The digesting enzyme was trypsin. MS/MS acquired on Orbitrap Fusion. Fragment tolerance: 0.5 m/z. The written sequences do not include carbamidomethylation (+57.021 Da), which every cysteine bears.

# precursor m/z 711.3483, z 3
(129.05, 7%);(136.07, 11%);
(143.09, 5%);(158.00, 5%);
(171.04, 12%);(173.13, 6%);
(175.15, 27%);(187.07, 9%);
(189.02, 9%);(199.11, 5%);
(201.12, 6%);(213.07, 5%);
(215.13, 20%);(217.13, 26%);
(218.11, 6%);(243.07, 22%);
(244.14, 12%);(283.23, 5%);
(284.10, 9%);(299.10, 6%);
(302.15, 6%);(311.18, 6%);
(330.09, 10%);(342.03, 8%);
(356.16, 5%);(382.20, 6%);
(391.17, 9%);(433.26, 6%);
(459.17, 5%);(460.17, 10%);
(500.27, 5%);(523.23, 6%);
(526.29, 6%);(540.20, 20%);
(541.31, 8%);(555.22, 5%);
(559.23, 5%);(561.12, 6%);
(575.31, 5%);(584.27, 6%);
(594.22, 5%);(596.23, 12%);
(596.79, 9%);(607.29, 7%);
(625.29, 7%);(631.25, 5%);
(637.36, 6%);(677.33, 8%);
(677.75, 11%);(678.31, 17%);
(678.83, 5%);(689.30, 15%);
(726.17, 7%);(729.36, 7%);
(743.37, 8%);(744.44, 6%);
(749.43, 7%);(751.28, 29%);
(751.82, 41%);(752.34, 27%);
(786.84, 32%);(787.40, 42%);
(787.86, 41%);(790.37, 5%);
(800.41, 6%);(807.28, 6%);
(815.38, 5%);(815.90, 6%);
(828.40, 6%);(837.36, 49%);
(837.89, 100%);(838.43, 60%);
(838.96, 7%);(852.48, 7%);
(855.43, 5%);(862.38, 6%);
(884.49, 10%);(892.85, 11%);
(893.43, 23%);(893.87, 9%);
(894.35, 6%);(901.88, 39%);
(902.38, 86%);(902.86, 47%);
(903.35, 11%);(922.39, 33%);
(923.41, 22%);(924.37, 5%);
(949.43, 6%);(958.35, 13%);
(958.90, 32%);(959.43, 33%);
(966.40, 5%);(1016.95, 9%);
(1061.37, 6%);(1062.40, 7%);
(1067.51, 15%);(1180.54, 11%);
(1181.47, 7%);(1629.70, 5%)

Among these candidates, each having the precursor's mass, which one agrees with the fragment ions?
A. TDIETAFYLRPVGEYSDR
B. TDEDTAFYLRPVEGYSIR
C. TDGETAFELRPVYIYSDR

Selected: A, TDIETAFYLRPVGEYSDR.

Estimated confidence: 99%
Assignments:
y1 175.15
y4 540.20
y6 726.17
y8 922.39
y10^2 596.23
y11^2 678.31
y12^2 751.82
y13^2 786.84
y14^2 837.89
y15^2 902.38
y16^2 958.90
b2 217.13
b3 330.09
b4 459.17
b6 631.25
y4-NH3 523.23
y7-H2O 807.28
y15-H2O^2 892.85
b2-H2O 199.11
b14-H2O^2 787.86
a3 302.15
a2 or y3^2 189.02
imm(Y) 136.07
y4 13C 541.31